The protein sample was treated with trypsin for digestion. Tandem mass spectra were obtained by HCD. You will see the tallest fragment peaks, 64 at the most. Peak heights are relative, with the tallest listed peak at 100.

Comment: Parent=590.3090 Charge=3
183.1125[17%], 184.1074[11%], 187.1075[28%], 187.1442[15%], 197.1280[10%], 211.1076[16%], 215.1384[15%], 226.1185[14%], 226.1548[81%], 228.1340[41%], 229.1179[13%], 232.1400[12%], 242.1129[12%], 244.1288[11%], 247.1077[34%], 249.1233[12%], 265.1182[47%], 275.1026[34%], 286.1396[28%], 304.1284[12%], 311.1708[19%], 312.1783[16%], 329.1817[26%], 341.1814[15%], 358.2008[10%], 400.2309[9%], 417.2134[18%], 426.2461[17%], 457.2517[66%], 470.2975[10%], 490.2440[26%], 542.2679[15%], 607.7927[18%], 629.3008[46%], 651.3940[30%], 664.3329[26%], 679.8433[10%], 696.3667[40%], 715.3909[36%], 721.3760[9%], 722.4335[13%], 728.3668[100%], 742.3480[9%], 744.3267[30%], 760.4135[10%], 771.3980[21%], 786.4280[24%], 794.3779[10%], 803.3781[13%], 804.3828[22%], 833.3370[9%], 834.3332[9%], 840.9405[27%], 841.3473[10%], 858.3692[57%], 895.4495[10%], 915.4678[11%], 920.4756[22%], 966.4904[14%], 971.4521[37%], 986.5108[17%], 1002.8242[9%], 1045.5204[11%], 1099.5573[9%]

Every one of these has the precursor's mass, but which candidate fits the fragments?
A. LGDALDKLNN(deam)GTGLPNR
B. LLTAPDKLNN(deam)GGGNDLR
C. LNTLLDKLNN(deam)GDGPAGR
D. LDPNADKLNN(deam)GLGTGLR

(C)
Matched b and y ions: 2 for A, 1 for B, 13 for C and 1 for D.

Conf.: 99%
Matched peaks: 232.1400 [y2]; 400.2309 [y4]; 457.2517 [y5]; 629.3008 [y7]; 744.3267 [y8]; 858.3692 [y9]; 971.4521 [y10]; 1099.5573 [y11]; 607.7927 [y12^2]; 664.3329 [y13^2]; 771.3980 [y15^2]; 228.1340 [b2]; 329.1817 [b3]; 841.3473 [y9-17]; 211.1076 [b2-17]; 311.1708 [b3-18]; 226.1185 [int(GPA)]; 470.2975 [int(LLDK)]